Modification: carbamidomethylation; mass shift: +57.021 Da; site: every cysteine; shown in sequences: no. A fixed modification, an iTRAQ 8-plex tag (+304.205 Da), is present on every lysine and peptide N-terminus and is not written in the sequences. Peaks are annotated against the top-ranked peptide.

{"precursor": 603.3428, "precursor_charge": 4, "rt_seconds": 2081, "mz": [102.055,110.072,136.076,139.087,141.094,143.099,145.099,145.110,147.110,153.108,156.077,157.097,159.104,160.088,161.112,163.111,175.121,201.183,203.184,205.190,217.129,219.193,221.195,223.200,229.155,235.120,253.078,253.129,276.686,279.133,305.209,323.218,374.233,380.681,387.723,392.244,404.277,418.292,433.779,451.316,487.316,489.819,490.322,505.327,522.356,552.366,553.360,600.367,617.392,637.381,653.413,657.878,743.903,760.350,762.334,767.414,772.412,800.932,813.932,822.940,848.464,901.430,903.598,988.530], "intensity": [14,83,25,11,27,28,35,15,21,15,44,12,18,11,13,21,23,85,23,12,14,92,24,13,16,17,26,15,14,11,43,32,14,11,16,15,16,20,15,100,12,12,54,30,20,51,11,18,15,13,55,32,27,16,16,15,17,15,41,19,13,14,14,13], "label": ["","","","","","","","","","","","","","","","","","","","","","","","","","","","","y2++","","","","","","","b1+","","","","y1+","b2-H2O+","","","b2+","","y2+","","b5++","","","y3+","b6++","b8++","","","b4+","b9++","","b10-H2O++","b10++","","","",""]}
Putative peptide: SLFDKDGDGTITTK
Assignment confidence: firm
Molecular formula: C85[13C]21H176N25[15N]3O34; Explained intensity: 28%; Taxon: Penaeus vannamei; Termini: one end was not made by the enzyme

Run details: Sample species: Penaeus vannamei. Experimental condition: material: hepatopancreas; treatment: white spot syndrome virus infection; time: 12 h post infection. Peptides were generated by digestion with trypsin. Acquisition was done on Q Exactive HF.